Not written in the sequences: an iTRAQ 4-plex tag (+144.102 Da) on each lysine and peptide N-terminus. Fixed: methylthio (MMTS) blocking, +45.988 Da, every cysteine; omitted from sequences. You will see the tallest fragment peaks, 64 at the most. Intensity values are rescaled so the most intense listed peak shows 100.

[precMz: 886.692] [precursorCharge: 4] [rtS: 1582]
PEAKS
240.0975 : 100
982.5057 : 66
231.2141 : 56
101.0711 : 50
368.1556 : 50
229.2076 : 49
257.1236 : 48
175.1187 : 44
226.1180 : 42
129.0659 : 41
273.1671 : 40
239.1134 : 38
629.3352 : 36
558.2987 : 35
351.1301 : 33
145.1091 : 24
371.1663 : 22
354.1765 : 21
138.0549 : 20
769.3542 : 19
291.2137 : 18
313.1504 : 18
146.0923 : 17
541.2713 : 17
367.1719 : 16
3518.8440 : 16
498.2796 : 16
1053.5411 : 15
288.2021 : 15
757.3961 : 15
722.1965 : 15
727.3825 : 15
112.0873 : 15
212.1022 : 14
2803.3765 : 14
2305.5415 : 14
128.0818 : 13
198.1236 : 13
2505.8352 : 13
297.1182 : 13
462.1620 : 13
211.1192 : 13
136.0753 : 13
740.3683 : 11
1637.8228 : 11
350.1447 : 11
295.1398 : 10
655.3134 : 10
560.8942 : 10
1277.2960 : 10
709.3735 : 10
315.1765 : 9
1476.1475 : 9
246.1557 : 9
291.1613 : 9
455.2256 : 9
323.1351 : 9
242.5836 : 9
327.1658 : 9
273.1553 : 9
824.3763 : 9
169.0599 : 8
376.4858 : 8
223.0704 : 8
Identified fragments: y1 +R = 175.1187, y2 +A = 246.1557, y5 +PSQ = 558.2987, y6 +A = 629.3352, y7 +Q = 757.3961, y9 +PQ = 982.5057, y10 +A = 1053.5411, b1 +Q = 273.1671, b3 +PQ = 498.2796, b5 +TQ = 727.3825, y5-NH3 = 541.2713, y7-NH3 = 740.3683, b5-H2O = 709.3735, PSQ-H2O internal = 295.1398, PSQ internal = 313.1504, PQT internal = 327.1658, PQQ internal = 354.1765, PQTQ internal = 455.2256, Q immonium = 101.0711, R-NH3 immonium = 112.0873, whole tag = 145.1091
First choice: QPQTQQQQQQQQQQQGLGQQAPQQAPSQAR (high, 90%)
Mods: only the fixed ones | Molecular formula: C141[13C]3H235N52[15N]O52 | Theoretical neutral mass: 3542.7445 Da | Explained intensity: 35% | Residues the ladder does not order: P2-Q3, T4-Q5, Q6-Q20, P22-Q23, P26-Q28

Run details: Organism(s): Mus musculus. Sample details: strain: 129S1 background; material: striatal synaptosomes; itraq channels: wild type and Igf2 enhancer knockout striatum pools. Enzyme: trypsin. Spectra were acquired on Q Exactive.